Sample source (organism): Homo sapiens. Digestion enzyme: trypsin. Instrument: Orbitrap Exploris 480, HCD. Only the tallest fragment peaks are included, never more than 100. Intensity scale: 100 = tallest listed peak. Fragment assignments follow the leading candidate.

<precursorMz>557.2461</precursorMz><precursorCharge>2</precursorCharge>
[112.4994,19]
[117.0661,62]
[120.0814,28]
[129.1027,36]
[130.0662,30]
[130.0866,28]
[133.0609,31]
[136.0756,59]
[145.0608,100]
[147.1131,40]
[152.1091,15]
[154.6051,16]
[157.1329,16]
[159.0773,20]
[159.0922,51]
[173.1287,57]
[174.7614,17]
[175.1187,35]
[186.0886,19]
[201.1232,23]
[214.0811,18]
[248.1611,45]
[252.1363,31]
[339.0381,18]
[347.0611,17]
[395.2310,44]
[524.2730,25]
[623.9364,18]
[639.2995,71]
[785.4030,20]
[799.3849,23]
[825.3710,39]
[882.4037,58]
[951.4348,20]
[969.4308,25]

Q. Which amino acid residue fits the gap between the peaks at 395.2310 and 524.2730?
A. The gap equals 129.0420 and corresponds to glutamate (E), which has a residue mass of 129.0426.

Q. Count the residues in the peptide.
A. It contains 10 residues.

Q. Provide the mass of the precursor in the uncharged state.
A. 1112.478 Da, calculated as (m/z − 1.00728) × 2.

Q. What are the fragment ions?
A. 147.1131 (y1); 248.1611 (y2); 395.2310 (y3); 524.2730 (y4); 639.2995 (y5); 825.3710 (y6); 882.4037 (y7); 969.4308 (y8); 145.0608 (b2); 129.1027 (y1-H2O); 130.0866 (y1-NH3); 214.0811 (b3-H2O); 117.0661 (a2); 120.0814 (imm. F); 159.0922 (imm. W)

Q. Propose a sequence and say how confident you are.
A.
- SGSGWDEFTK (prob. 99%)